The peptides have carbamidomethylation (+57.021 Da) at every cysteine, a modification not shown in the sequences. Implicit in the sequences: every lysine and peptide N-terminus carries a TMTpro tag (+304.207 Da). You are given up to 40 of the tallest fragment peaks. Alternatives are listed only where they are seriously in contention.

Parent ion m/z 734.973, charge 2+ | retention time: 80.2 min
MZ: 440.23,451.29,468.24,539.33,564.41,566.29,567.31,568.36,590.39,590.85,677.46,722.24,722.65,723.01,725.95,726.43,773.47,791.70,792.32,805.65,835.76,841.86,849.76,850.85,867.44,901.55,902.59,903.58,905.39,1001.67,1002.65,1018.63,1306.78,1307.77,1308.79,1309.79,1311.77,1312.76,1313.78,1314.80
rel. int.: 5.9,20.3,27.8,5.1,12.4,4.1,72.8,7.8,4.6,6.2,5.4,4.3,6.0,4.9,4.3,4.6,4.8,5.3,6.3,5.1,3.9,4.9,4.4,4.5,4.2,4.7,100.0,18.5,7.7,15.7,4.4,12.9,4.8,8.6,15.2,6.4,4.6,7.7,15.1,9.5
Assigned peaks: 440.23 [a1] | 451.29 [y1] | 468.24 [b1] | 539.33 [a2] | 564.41 [y2] | 567.31 [b2] | 568.36 [b2 13C] | 677.46 [y3] | 725.95 [p-H2O++] | 792.32 [b4] | 805.65 [y4] | 902.59 [y5] | 903.58 [y5 13C] | 905.39 [b5] | 1001.67 [y6] | 1002.65 [y6 13C] | 1018.63 [b6]
Match: YVPQLLK (99%)
PTMs: only the fixed ones; Chemical formula: C58[13C]14H119N11[15N]4O16; Bonds covered: 6 of 6; Precursor neutral mass: 1467.931 Da; Stretches of unproven order: none

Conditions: Organism: Macaca mulatta. Recorded for this sample: run type: fraction series; material: seminal fluid; mixed conditions: pre-THC, moderate THC, heavy THC and post-discontinuation samples plus pooled reference. Peptides were produced with trypsin as the protease. Instrument of acquisition: Orbitrap Fusion. Fragments were measured at unit resolution, so match them within 0.5 m/z.